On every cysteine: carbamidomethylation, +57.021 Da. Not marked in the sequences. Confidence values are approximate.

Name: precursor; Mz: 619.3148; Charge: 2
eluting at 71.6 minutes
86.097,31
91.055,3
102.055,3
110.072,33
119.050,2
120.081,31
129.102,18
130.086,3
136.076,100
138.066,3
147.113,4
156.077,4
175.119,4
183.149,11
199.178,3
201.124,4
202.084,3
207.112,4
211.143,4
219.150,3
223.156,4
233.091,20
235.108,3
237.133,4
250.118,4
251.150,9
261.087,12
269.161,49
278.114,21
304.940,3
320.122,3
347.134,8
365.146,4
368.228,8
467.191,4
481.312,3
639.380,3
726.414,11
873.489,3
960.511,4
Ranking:
  YNSFSGTLIHV (prob. 99%)
Cleavages seen: 6 of 10
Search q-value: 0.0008
Organism: Dreissena polymorpha
Observed mass: 1236.615 Da
Identified fragments: Imm-L/I at 86.097 | Imm-H at 110.072 | Imm-F at 120.081 | Imm-Y at 136.076 | internal-NS at 202.084 | internal-SF-CO at 207.112 | internal-IH-CO at 223.156 | internal-SF at 235.108 | y2-H2O at 237.133 | a2 at 250.118 | internal-IH at 251.150 | b2-NH3 at 261.087 | b2 at 278.114 | b3-H2O at 347.134 | b3 at 365.146 | y3 at 368.228 | y4 at 481.312 | y6 at 639.380 | y7 at 726.414 | y8 at 873.489 | y9 at 960.511

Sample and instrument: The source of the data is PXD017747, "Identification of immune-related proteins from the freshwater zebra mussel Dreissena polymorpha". The sample comes from Dreissena polymorpha. Cleaved with trypsin. Spectrometer: Q Exactive HF.